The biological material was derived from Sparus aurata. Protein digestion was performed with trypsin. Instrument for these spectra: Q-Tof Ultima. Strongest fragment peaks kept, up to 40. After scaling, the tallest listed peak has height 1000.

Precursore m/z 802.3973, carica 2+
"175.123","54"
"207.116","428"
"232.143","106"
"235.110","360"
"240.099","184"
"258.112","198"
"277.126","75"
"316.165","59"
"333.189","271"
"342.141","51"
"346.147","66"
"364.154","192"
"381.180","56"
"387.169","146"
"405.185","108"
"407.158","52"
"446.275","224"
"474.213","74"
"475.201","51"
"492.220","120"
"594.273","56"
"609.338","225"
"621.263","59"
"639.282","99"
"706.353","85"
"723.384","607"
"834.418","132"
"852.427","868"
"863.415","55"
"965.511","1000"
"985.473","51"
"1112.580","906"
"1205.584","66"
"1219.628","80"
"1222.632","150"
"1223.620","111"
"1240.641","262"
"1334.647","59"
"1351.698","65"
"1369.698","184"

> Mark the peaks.
a2 = 207.116, b2 = 235.110, b3-H2O = 346.147, b3 = 364.154, b4-H2O = 474.213, b4-NH3 = 475.201, b4 = 492.220, b5-H2O = 621.263, b5 = 639.282, y6-NH3 = 706.353, y6 = 723.384, y7-H2O = 834.418, y7 = 852.427, b7-H2O = 863.415, y8 = 965.511, y9 = 1112.580, y10-H2O = 1222.632, y10-NH3 = 1223.620, y10 = 1240.641, y11-H2O = 1351.698, y11 = 1369.698

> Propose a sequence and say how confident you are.
- SFEQFLEDYLKGK (99%)

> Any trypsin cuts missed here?
Number missed: 1, directly after K11.